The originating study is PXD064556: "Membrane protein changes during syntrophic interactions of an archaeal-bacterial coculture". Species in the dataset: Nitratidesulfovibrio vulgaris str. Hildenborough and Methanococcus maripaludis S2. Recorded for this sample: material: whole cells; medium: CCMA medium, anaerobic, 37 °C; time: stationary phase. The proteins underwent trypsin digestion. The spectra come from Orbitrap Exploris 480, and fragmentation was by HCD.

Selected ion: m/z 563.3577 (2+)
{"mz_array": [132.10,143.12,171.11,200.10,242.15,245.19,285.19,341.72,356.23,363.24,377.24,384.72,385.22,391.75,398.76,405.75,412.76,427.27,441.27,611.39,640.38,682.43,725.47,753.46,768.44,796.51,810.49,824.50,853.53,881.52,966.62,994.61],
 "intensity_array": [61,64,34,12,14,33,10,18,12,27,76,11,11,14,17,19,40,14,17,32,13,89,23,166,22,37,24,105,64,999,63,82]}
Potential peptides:
1) LRDILAAAGIL, 99%
Modifications: none
Molecular formula: C51H92N14O14
Calculated mass: 1124.6917 Da
Precursor error: +8.1 ppm
Bond coverage: 7 of 10
From protein: 4-hydroxy-tetrahydrodipicolinate synthase (dapA, Q72AX2)
Position in protein: 282-292
Identified fragments: 132.10 y1, 245.19 y2, 385.22 b3, 611.39 b5, 682.43 b6, 341.72 b6^2, 753.46 b7, 377.24 b7^2, 824.50 b8, 412.76 b8^2, 881.52 b9, 441.27 b9^2, 994.61 b10, 725.47 a7, 796.51 a8, 853.53 a9, 966.62 a10, 143.12 int GI-CO, 171.11 int GI, 200.10 int AAG, 242.15 int AGI